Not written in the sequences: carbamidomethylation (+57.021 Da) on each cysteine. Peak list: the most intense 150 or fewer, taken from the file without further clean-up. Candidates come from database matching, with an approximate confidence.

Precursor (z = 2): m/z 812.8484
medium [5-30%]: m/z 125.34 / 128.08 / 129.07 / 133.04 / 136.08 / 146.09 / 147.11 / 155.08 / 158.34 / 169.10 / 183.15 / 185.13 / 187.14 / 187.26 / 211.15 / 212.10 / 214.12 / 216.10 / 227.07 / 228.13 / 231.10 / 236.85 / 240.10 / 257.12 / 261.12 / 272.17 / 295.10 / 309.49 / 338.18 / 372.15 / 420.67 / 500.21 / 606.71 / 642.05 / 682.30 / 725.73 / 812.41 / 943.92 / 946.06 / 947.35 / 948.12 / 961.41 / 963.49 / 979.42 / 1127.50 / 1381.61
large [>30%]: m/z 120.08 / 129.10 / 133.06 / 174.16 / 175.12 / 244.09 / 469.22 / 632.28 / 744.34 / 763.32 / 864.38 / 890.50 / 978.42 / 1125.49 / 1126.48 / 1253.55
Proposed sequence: DQQQFNTMYMYR
Estimated probability: 0.99
PTMs: none; Elemental formula: C70H101N19O22S2; Calculated mass: 1623.6810 Da; Precursor error: +0.8 ppm; Share of listed intensity explained: 47%; Cleavages seen: 10 of 11; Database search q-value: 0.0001; Protein match: Adenylate cyclase type 3 (ADCY3, O60266); Species: Homo sapiens; Order taken from the database: D1-Q2
Peak labels:
* 120.08 = Imm-F
* 136.08 = Imm-Y
* 175.12 = y1
* 216.10 = a2
* 227.07 = b2-NH3
* 244.09 = b2
* 257.12 = QQ internal
* 338.18 = y2
* 372.15 = b3
* 469.22 = y3
* 500.21 = b4
* 632.28 = y4
* 682.30 = y10-H2O^2
* 763.32 = y5
* 864.38 = y6
* 961.41 = y7-NH3
* 978.42 = y7
* 979.42 = y7 13C
* 1125.49 = y8
* 1253.55 = y9
* 1381.61 = y10

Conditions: organism=Homo sapiens. Cleaved with trypsin. Which instrument and fragmentation? Q Exactive and HCD.